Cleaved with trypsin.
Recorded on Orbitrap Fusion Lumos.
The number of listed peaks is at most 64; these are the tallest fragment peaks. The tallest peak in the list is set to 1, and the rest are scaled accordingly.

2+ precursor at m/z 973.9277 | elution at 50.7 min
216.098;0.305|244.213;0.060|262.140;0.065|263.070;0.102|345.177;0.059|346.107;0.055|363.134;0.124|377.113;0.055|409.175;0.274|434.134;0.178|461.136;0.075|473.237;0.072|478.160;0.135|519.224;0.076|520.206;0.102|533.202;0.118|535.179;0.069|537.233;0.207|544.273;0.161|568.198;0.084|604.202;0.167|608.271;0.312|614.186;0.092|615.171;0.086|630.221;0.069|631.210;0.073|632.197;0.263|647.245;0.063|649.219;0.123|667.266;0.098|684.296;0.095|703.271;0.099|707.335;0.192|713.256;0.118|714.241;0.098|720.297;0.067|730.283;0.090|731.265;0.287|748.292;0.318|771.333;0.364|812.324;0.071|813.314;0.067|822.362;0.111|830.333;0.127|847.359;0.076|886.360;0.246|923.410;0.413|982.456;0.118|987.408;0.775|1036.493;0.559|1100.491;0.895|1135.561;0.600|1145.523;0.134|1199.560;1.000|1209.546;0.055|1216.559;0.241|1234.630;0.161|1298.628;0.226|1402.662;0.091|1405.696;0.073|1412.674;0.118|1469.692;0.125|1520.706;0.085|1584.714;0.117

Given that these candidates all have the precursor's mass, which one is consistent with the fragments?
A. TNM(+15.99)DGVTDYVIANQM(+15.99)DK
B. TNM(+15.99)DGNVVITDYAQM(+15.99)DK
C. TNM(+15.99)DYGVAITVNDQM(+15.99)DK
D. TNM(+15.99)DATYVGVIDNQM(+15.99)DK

Answer: B

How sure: high
Matched peaks: 262.14 [y_2] | 409.18 [y_3] | 537.23 [y_4] | 608.27 [y_5] | 771.33 [y_6] | 886.36 [y_7] | 987.41 [y_8] | 1100.49 [y_9] | 1199.56 [y_10] | 1298.63 [y_11] | 1412.67 [y_12] | 1469.69 [y_13] | 1584.71 [y_14] | 923.41 [y_16++] | 216.10 [b_2] | 363.13 [b_3] | 478.16 [b_4] | 535.18 [b_5] | 649.22 [b_6] | 748.29 [b_7] | 847.36 [b_8] | 345.18 [y_3-CH4SO] | 473.24 [y_4-CH4SO] | 519.22 [y_4-H2O] | 520.21 [y_4-NH3] | 544.27 [y_5-CH4SO] | 707.34 [y_6-CH4SO] | 822.36 [y_7-CH4SO] | 1036.49 [y_9-CH4SO] | 1135.56 [y_10-CH4SO] | 1234.63 [y_11-CH4SO] | 1405.70 [y_13-CH4SO] | 346.11 [b_3-NH3] | 461.14 [b_4-NH3] | 631.21 [b_6-H2O] | 632.20 [b_6-NH3] | 684.30 [b_7-CH4SO] | 730.28 [b_7-H2O] | 731.27 [b_7-NH3] | 830.33 [b_8-NH3] | 720.30 [a_7] | 263.07 [internal M(+15.99)D] | 377.11 [internal NM(+15.99)D] | 434.13 [internal NM(+15.99)DG]